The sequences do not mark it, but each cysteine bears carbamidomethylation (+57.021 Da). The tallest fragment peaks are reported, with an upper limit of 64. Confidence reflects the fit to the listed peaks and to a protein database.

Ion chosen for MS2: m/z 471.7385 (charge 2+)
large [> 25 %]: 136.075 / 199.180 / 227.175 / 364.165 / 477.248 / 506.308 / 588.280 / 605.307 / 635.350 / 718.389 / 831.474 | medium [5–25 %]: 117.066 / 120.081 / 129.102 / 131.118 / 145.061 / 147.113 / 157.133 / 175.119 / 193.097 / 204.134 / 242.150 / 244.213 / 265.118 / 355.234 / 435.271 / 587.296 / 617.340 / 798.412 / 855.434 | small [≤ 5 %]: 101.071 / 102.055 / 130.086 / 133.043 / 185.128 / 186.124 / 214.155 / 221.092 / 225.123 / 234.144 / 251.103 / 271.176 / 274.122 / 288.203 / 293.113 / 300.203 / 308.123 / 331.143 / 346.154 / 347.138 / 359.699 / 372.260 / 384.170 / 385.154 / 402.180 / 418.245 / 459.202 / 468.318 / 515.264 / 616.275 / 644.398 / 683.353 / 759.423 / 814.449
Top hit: SGYEAFLR (confidence 0.99)
Theoretical neutral mass: 941.4607 Da; Precursor error: +1.9 ppm; Matched intensity: 24%; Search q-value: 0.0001; From protein: Twinfilin (EHI_186770, C4LVP4); Species: Entamoeba histolytica; Order not shown by the fragments: none
Annotation:
- Imm-Y, 136.075
- y5+, 635.350
- y4+, 506.308
- y6+, 798.412
- Imm-F, 120.081
- y1+, 175.119
- y3+, 435.271
- y7+, 855.434
- y5-H2O+, 617.340
- b2+, 145.061
- a2+, 117.066
- b3+, 308.123
- y2+, 288.203
- y2-NH3+, 271.176
- Imm-E, 102.055
- y3-NH3+, 418.245

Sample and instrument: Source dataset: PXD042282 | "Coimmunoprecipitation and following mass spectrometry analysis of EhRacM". Sample from Entamoeba histolytica HM-1:IMSS. Proteins were proteolysed with trypsin. Acquisition instrument: Orbitrap Fusion Lumos.